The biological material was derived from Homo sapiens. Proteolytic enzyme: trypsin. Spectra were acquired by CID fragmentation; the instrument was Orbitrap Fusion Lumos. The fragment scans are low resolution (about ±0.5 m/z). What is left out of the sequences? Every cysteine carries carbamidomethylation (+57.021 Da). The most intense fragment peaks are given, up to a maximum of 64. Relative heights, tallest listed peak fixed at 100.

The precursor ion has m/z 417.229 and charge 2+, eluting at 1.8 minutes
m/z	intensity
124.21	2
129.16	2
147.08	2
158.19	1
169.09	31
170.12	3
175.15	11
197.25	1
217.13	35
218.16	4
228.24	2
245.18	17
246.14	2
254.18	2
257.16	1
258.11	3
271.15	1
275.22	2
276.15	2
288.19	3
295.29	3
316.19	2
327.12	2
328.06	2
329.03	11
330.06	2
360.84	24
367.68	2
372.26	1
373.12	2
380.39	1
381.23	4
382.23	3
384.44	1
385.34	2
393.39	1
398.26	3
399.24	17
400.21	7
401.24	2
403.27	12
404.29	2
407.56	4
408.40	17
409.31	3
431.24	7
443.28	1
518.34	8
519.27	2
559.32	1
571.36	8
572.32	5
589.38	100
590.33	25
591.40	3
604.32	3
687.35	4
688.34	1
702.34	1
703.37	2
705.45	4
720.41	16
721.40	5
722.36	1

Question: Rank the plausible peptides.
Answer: IMADKQK
Confidence in the match: 0.99

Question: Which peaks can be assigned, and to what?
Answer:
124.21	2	none
129.16	2	y1-H2O
147.08	2	none
158.19	1	none
169.09	31	none
170.12	3	none
175.15	11	none
197.25	1	none
217.13	35	a2
218.16	4	none
228.24	2	none
245.18	17	b2
246.14	2	none
254.18	2	none
257.16	1	none
258.11	3	y2-NH3
271.15	1	none
275.22	2	y2
276.15	2	none
288.19	3	a3
295.29	3	y5 2+
316.19	2	b3
327.12	2	none
328.06	2	none
329.03	11	none
330.06	2	none
360.84	24	y6 2+
367.68	2	none
372.26	1	none
373.12	2	none
380.39	1	none
381.23	4	none
382.23	3	none
384.44	1	none
385.34	2	y3-H2O
393.39	1	none
398.26	3	none
399.24	17	none
400.21	7	none
401.24	2	none
403.27	12	y3
404.29	2	y3 13C
407.56	4	none
408.40	17	parent-H2O 2+
409.31	3	none
431.24	7	b4
443.28	1	none
518.34	8	y4
519.27	2	y4 13C
559.32	1	none
571.36	8	y5-H2O
572.32	5	none
589.38	100	y5
590.33	25	y5 13C
591.40	3	none
604.32	3	none
687.35	4	b6
688.34	1	b6 13C
702.34	1	none
703.37	2	none
705.45	4	none
720.41	16	y6
721.40	5	y6 13C
722.36	1	none

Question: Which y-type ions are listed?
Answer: y2, y3, y4, y5 and y6.